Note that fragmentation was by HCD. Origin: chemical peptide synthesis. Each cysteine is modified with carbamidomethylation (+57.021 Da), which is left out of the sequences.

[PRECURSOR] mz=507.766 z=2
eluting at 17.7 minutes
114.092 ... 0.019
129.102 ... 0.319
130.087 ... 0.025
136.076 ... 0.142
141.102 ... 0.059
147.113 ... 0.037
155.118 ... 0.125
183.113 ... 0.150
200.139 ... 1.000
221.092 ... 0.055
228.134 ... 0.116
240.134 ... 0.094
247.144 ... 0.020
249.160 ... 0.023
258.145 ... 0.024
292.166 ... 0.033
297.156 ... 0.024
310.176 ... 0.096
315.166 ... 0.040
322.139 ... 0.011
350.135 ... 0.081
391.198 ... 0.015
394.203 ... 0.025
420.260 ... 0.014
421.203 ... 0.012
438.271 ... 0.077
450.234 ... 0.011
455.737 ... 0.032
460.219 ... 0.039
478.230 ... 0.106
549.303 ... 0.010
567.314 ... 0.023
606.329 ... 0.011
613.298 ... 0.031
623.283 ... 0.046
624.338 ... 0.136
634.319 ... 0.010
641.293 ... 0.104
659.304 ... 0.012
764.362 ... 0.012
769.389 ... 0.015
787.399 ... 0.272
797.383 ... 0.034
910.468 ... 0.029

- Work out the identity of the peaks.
  129.102 y1-H2O, 130.087 y1-NH3, 136.076 imm(Y), 147.113 y1, 200.139 a2, 221.092 int. YG, 228.134 b2, 240.134 int. EK-H2O, 258.145 int. EK, 292.166 y2-H2O, 297.156 int. GEK-H2O, 310.176 y2, 315.166 int. GEK, 350.135 int. YGE, 391.198 b3, 394.203 y6++, 420.260 y3-H2O, 438.271 y3, 478.230 int. YGEK, 549.303 y4-H2O, 567.314 y4, 606.329 y5-H2O, 624.338 y5, 769.389 y6-H2O, 787.399 y6

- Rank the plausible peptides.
  NIYGEKYK
Probability correct: 99%